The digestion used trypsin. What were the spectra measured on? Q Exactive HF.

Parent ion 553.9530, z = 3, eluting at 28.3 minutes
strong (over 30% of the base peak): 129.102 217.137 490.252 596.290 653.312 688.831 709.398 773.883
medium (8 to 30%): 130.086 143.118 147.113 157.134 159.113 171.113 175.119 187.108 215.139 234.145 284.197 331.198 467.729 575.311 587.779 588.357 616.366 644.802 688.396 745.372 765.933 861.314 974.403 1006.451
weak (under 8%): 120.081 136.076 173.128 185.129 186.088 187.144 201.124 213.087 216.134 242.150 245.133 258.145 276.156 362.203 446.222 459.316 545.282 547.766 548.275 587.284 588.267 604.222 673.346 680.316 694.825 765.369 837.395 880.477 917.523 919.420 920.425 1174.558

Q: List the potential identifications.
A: LGIANPDFEDEKRR (confidence 99%)

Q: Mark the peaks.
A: 120.081 = Imm-F | 143.118 = a2 | 157.134 = internal IA-CO | 171.113 = b2 | 175.119 = y1 | 185.129 = internal IA | 186.088 = internal AN | 213.087 = internal PD | 242.150 = internal GIA | 258.145 = internal EK | 284.197 = b3 | 459.316 = y3 | 490.252 = y7++ | 547.766 = y8++ | 548.275 = parent-NH3+++ | 587.284 = y9-H2O++ | 587.779 = y9-NH3++ | 588.357 = y4 | 596.290 = y9++ | 604.222 = internal PDFED | 644.802 = y10-NH3++ | 653.312 = y10++ | 680.316 = y11-NH3++ | 688.831 = y11++ | 745.372 = y12++ | 765.369 = y13-NH3++ | 773.883 = y13++ | 1174.558 = y9-NH3